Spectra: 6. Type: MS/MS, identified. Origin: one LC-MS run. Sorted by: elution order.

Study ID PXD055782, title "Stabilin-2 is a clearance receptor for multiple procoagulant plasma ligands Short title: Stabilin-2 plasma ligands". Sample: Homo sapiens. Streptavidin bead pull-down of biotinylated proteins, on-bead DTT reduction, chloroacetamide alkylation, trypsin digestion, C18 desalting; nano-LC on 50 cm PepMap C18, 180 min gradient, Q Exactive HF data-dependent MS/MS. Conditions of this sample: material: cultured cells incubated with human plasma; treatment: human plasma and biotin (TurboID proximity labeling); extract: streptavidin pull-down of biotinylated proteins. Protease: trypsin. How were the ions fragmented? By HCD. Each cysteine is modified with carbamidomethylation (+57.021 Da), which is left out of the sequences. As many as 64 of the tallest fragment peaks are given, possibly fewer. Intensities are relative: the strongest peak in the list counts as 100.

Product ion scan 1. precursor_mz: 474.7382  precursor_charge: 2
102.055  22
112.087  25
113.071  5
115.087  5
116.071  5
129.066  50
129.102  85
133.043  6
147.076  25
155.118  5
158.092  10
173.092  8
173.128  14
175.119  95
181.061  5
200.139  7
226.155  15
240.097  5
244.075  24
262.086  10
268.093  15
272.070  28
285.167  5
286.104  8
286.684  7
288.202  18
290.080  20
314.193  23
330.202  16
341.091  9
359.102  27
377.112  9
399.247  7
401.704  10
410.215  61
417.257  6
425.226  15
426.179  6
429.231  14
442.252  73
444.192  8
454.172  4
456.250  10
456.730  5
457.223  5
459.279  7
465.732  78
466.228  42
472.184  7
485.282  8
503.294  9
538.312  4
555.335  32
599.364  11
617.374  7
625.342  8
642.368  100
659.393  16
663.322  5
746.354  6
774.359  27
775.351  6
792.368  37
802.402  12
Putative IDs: {"ECSIQRR": "firm"}
Calculated mass: 947.4607 Da
Share of listed intensity explained: 62%
Source protein: Propionyl-CoA carboxylase alpha chain, mitochondrial (PCCA, P05165)
Species: Homo sapiens
Fragment ions: y5-NH3 = 642.368; y1 = 175.119; prec-H2O^2 = 465.732; y3-NH3 = 442.252; y6^2 = 410.215; prec-NH3^2 = 466.228; y4-NH3 = 555.335; b2-H2O = 272.070; b3-H2O = 359.102; b6 = 774.359; imm(R-NH3) = 112.087; y2-NH3 = 314.193; a1 = 102.055; b2 = 290.080; y5^2 = 330.202; y5 = 659.393; y6-NH3 = 802.402; y6-NH3^2 = 401.704; y1-NH3 = 158.092; a2 = 262.086; b3 = 377.112; SIQR internal = 485.282; y3 = 459.279; b4-H2O = 472.184; y4^2 = 286.684; imm(C(cam)) = 133.043; QR internal = 285.167

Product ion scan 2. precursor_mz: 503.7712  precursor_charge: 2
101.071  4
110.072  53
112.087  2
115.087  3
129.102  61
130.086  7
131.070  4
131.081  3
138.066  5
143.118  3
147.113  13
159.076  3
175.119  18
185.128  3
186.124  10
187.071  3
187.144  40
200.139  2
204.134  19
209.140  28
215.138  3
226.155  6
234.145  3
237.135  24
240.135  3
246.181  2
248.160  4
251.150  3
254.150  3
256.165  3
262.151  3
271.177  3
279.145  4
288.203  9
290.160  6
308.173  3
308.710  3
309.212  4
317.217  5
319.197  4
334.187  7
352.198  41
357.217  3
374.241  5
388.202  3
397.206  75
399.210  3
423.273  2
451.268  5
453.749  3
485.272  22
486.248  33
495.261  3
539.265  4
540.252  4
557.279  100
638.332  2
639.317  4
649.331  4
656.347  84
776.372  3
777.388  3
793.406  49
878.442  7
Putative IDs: {"KTQACLASK": "good"}
Calculated mass: 1005.5277 Da
Share of listed intensity explained: 12%
Source protein: Transcription termination factor 1 (TTF1, Q15361)
Species: Homo sapiens
Fragment ions: y1-H2O = 129.102; y1 = 147.113; y8 = 878.442; y1-NH3 = 130.086; imm(Q) = 101.071; y6 = 649.331; y2 = 234.145; prec-NH3^2 = 495.261; y7 = 777.388

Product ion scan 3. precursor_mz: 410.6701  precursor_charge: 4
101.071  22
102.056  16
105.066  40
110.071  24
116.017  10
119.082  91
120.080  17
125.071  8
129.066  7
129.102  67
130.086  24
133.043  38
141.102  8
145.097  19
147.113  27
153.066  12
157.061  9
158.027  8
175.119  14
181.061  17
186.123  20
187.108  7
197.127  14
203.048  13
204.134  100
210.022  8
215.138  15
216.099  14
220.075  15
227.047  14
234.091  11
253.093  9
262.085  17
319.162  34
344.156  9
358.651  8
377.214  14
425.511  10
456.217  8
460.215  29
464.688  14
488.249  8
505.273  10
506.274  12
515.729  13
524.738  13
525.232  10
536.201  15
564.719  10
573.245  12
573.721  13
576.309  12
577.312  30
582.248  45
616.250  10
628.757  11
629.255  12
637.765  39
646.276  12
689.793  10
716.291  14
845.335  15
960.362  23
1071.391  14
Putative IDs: {"TCSQDEFRCHDGK": "firm"}
Calculated mass: 1638.6515 Da
Share of listed intensity explained: 50%
Source protein: Low-density lipoprotein receptor (LDLR, P01130)
Species: Homo sapiens
Fragment ions: y2 = 204.134; y1-H2O = 129.102; y9^2 = 582.248; y10-NH3^2 = 637.765; imm(C(cam)) = 133.043; y3 = 319.162; y7^2 = 460.215; y1 = 147.113; imm(H) = 110.071; y1-NH3 = 130.086; imm(Q) = 101.071; y2-H2O = 186.123; imm(F) = 120.080; b2 = 262.085; imm(E) = 102.056; y8^2 = 524.738; y8-H2O^2 = 515.729; y10^2 = 646.276; y9-H2O^2 = 573.245; a2 = 234.091; y5 = 616.250; y11^2 = 689.793; y4 = 456.217; y2-NH3 = 187.108

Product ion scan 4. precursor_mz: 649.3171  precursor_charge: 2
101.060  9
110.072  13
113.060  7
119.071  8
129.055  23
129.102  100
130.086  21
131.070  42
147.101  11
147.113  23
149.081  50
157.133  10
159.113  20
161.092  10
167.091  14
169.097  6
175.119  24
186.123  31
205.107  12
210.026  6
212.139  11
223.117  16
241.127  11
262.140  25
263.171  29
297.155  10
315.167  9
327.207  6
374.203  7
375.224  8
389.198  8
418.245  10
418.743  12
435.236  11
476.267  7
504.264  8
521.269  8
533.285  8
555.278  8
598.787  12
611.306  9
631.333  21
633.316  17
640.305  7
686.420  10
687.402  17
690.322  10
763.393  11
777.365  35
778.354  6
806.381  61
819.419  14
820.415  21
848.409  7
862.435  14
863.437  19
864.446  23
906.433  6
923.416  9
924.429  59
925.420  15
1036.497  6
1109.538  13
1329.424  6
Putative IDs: {"TSGKFSGEELDK": "firm"}
Calculated mass: 1296.6198 Da
Share of listed intensity explained: 36%
Source protein: Alpha-2-macroglobulin receptor-associated protein (LRPAP1, P30533)
Species: Homo sapiens
Fragment ions: y1-H2O = 129.102; y8 = 924.429; y7 = 777.365; y2 = 262.140; y1 = 147.113; y1-NH3 = 130.086; y5 = 633.316; y10 = 1109.538; y11^2 = 598.787; a2 = 161.092; y6 = 690.322; b9 = 923.416; y3 = 375.224; y4 = 504.264; y10^2 = 555.278; b5 = 521.269; prec-H2O^2 = 640.305; b4 = 374.203; b10 = 1036.497; y8-H2O = 906.433

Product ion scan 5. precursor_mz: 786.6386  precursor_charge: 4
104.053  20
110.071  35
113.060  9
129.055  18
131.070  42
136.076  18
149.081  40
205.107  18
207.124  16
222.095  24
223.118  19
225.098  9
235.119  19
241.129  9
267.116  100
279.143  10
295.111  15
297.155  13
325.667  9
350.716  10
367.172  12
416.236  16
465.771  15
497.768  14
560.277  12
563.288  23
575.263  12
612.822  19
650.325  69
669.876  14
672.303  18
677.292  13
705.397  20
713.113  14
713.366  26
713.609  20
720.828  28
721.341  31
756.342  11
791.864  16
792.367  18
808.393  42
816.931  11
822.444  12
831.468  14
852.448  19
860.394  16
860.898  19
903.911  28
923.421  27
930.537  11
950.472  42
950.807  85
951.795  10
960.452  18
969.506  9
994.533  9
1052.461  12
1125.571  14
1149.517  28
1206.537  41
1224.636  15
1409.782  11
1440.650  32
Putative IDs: {"MYPHRPVLMVISHAAPHGPEDSAPQYSR": "firm"}
Calculated mass: 3142.5229 Da
Share of listed intensity explained: 72%
Source protein: Extracellular sulfatase Sulf-2 (SULF2, Q8IWU5)
Species: Homo sapiens
Fragment ions: a2 = 267.116; y26^3 iso1 = 950.807; y5 = 650.325; y26^3 = 950.472; y7 = 808.393; y11 = 1206.537; imm(H) = 110.071; y13 = 1440.650; y10 = 1149.517; y17^2 = 903.911; y13^2 = 720.828; y8 = 923.421; y26^4 iso1 = 713.366; b9^2 = 563.288; imm(M) = 104.053; y16^2 iso1 = 860.898; b15^2 = 852.448; PH internal = 235.119; b10^2 = 612.822; y18^2 = 960.452; imm(Y) = 136.076; y12^2 = 672.303; y15^2 iso1 = 792.367; y15^2 = 791.864; PH-CO internal = 207.124; y16^2 = 860.394; b2 = 295.111; b10 = 1224.636; b8^2 = 497.768; b9 = 1125.571; y26^4 = 713.113; APQ internal = 297.155; y9 = 1052.461; y10^2 = 575.263; SHAA internal = 367.172; y14^2 = 756.342; b14^2 = 816.931; y5^2 = 325.667; b8 = 994.533; SH internal = 225.098; b17^2 = 969.506

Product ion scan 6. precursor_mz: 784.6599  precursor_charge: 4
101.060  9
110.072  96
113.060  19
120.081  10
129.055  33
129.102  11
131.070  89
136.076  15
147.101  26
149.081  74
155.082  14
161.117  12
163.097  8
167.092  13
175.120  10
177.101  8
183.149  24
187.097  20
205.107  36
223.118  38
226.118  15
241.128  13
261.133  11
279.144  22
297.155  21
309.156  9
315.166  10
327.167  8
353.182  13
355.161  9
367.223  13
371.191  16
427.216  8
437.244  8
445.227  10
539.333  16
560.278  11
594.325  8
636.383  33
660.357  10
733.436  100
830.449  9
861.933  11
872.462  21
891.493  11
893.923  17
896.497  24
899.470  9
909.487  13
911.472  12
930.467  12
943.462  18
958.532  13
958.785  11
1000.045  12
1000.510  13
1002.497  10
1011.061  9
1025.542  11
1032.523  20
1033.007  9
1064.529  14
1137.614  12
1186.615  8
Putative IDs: {"LPGATPGLTTVEIVTM(+15.99)SHQALGDVAGRGNEK": "good"}
Calculated mass: 3134.6030 Da
Share of listed intensity explained: 26%
Source protein: Low-density lipoprotein receptor (LDLR, P01130)
Species: Homo sapiens
Fragment ions: imm(H) = 110.072; a2 = 183.149; y20-CH4SO^2 = 1032.523; y18^2 = 943.462; y17^2 = 893.923; PGA internal = 226.118; y20^2 = 1064.529; b12 = 1137.614; b18^2 = 911.472; b10-H2O = 891.493; y17-CH4SO^2 = 861.933; y1-H2O = 129.102; y10 = 1002.497; y8 = 830.449; y26^3 = 899.470; b7 = 594.325; y12 = 1186.615; PGAT internal = 327.167